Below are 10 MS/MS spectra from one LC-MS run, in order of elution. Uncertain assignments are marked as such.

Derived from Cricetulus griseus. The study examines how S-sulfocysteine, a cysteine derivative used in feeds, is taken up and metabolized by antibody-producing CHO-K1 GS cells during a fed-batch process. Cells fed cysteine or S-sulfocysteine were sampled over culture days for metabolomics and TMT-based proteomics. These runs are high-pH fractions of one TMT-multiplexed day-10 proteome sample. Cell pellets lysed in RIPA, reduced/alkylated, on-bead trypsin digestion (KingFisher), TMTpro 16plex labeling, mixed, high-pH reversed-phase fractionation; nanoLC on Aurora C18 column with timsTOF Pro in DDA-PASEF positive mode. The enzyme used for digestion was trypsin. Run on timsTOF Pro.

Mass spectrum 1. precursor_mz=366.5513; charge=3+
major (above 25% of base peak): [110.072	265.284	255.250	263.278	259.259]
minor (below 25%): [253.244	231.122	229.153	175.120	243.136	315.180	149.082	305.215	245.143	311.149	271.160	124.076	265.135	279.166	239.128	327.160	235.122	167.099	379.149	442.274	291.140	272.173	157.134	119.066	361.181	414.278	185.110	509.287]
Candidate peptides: unidentified

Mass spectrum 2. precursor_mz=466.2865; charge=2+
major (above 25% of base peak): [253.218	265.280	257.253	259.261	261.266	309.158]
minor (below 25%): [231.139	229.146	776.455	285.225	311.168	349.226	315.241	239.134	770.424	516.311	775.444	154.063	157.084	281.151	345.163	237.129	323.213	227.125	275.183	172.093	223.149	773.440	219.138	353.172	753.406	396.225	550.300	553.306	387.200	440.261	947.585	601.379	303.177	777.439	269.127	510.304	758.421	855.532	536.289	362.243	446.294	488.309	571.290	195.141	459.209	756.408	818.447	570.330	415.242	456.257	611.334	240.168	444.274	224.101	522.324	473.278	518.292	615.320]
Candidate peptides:
1. (tmtpro)-GPGLGAR	0.45
Labelled peaks: 516.311 [b(3)]; 553.306 [y(6)-NH3]; 303.177 [y(3)]; 362.243 [b(1)]; 488.309 [a(3)]; 570.330 [y(6)]; 456.257 [y(5)-NH3]; 473.278 [y(5)]

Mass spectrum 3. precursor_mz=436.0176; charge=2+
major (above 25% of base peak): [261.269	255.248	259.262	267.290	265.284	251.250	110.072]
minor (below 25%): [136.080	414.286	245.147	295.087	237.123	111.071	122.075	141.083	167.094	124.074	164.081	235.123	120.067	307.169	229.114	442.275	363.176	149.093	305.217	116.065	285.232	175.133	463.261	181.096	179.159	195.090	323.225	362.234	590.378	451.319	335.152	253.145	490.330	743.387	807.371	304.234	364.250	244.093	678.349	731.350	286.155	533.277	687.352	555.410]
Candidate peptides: no confident match

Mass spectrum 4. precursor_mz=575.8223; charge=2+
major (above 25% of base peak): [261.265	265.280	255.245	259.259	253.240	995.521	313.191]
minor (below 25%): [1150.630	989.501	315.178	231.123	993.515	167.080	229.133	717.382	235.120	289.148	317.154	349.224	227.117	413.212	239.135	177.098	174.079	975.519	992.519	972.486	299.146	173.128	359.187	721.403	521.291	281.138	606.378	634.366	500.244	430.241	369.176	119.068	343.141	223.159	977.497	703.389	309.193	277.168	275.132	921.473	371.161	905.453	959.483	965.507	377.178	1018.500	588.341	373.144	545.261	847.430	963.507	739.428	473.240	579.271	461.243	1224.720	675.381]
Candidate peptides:
1. (tmtpro)-ESISPSAR	0.35
2. (tmtpro)-ESLSPSAR	0.20
Labelled peaks (best match): 1150.630 [parent]; 315.178 [y(3)-H2O]; 229.133 [y(2)-NH3]; 717.382 [y(7)]; 413.212 [y(4)-NH3]; 721.403 [b(4)]; 521.291 [b(2)]; 606.378 [a(3)]; 634.366 [b(3)]; 500.244 [y(5)-NH3]; 430.241 [y(4)]; 703.389 [b(4)-H2O]

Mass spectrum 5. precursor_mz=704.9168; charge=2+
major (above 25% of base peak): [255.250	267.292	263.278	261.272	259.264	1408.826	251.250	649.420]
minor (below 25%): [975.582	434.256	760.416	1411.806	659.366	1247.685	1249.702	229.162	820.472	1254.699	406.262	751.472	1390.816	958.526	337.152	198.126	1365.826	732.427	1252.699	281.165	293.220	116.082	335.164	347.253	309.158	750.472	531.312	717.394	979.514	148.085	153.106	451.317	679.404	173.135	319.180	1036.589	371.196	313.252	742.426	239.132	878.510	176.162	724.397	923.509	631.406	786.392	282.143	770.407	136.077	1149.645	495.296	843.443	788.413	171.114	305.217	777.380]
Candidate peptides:
1. (tmtpro)-EPQTPTK(tmtpro)	0.50
Labelled peaks: 1408.826 [parent]; 649.420 [y(3)]; 975.582 [y(6)]; 434.256 [b(1)]; 760.416 [b(4)]; 659.366 [b(3)]; 406.262 [a(1)]; 958.526 [b(6)]; 750.472 [y(4)]; 531.312 [b(2)]; 451.317 [y(1)]; 878.510 [y(5)]; 631.406 [y(3)-H2O]; 305.217 [whole tag]

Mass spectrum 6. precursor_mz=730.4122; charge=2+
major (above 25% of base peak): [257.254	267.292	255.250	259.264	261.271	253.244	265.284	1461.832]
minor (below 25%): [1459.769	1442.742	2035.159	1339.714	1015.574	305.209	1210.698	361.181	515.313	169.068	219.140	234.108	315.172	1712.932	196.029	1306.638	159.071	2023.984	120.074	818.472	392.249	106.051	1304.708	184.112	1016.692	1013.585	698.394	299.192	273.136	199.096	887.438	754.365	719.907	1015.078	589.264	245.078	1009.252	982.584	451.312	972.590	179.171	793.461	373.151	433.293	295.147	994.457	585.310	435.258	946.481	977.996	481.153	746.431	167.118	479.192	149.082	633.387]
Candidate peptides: unidentified

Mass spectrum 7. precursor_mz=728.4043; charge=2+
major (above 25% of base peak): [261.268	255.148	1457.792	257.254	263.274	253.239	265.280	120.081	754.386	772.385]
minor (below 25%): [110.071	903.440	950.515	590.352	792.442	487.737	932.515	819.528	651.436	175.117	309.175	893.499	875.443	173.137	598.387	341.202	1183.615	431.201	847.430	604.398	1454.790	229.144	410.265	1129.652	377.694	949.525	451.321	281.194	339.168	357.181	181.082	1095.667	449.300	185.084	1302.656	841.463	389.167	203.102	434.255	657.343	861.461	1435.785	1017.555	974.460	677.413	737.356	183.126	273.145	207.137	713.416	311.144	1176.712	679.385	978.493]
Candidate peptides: unknown

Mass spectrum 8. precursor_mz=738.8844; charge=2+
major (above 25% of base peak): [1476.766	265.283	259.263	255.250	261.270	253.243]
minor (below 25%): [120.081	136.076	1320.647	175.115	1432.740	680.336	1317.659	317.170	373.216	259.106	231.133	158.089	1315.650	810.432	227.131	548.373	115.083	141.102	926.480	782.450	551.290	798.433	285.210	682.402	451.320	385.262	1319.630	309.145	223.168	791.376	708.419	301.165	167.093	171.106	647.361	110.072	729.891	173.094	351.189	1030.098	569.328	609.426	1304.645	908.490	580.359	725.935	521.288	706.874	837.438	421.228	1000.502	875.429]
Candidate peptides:
1. (tmtpro)-YTLDEFGTAR	0.60
Labelled peaks: 1476.766 [parent]; 120.081 [imm F]; 136.076 [imm Y]; 680.336 [y(6)]; 926.480 [b(5)]; 551.290 [y(5)]; 682.402 [b(3)]; 729.891 [parent-H2O++]; 569.328 [b(2)]

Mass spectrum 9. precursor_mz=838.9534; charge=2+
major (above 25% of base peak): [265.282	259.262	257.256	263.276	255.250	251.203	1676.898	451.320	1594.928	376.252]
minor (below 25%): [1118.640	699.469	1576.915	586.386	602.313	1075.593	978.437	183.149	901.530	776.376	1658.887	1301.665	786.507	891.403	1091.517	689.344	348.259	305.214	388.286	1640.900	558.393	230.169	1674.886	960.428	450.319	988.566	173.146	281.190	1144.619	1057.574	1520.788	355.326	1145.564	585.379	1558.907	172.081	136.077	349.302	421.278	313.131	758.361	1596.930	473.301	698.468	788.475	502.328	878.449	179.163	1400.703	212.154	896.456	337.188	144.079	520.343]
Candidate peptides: unidentified

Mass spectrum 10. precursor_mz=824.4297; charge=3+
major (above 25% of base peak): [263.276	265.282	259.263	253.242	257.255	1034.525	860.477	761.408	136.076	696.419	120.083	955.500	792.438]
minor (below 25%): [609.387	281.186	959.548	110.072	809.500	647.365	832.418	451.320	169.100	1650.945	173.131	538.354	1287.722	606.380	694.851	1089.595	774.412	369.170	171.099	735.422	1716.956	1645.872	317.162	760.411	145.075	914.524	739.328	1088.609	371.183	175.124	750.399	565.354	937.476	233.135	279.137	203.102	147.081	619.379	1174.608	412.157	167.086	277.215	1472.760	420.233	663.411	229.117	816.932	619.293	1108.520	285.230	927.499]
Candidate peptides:
1. (tmtpro)-TSLEGYPAGGSLPYGIQTAER	0.90
Labelled peaks: 1034.525 [y(9)]; 136.076 [imm Y]; 955.500 [b(6)]; 792.438 [b(5)]; 606.380 [b(3)]; 774.412 [y(7)]; 735.422 [b(4)]; 937.476 [y(8)]